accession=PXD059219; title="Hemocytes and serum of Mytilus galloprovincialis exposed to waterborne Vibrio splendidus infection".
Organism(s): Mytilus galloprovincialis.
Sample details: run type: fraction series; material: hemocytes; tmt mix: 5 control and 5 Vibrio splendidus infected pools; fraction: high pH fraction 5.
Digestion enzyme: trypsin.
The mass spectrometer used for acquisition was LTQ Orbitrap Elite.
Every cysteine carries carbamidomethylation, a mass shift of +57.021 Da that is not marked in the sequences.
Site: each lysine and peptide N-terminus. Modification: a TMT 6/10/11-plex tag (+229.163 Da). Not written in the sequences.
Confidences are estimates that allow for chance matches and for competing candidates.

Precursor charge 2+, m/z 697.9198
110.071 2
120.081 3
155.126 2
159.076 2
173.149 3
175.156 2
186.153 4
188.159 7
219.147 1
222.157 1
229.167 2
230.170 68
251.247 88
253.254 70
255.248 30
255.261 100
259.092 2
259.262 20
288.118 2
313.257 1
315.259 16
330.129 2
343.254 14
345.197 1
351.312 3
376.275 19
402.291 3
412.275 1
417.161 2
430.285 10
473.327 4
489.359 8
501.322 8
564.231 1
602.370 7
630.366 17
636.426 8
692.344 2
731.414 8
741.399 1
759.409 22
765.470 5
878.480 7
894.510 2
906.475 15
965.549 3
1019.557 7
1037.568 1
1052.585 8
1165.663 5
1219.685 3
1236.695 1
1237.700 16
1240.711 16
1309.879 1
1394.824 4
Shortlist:
#1 LSAEEFLK 0.99
PTMs: only the fixed ones | Monoisotopic mass: 1393.8223 Da | Precursor error: +2.0 ppm | Protein match: Actin-related protein 2/3 complex subunit 4 (MGAL_10B047496, A0A8B6DGJ7) | Protein's organism: Mytilus galloprovincialis | Measured neutral mass: 1393.825 Da
Ion assignments:
110.071 2 n/a
120.081 3 immonium F
155.126 2 n/a
159.076 2 n/a
173.149 3 n/a
175.156 2 n/a
186.153 4 n/a
188.159 7 n/a
219.147 1 n/a
222.157 1 n/a
229.167 2 n/a
230.170 68 whole tag
251.247 88 n/a
253.254 70 n/a
255.248 30 n/a
255.261 100 n/a
259.092 2 n/a
259.262 20 n/a
288.118 2 internal SAE
313.257 1 n/a
315.259 16 a1
330.129 2 internal AEE
343.254 14 b1
345.197 1 n/a
351.312 3 n/a
376.275 19 y1
402.291 3 a2
412.275 1 b2-H2O
417.161 2 internal SAEE
430.285 10 b2
473.327 4 a3
489.359 8 y2
501.322 8 b3
564.231 1 n/a
602.370 7 a4
630.366 17 b4
636.426 8 y3
692.344 2 n/a
731.414 8 a5
741.399 1 b5-H2O
759.409 22 b5
765.470 5 y4
878.480 7 a6
894.510 2 y5
906.475 15 b6
965.549 3 y6
1019.557 7 b7
1037.568 1 n/a
1052.585 8 y7
1165.663 5 n/a
1219.685 3 n/a
1236.695 1 n/a
1237.700 16 n/a
1240.711 16 n/a
1309.879 1 n/a
1394.824 4 precursor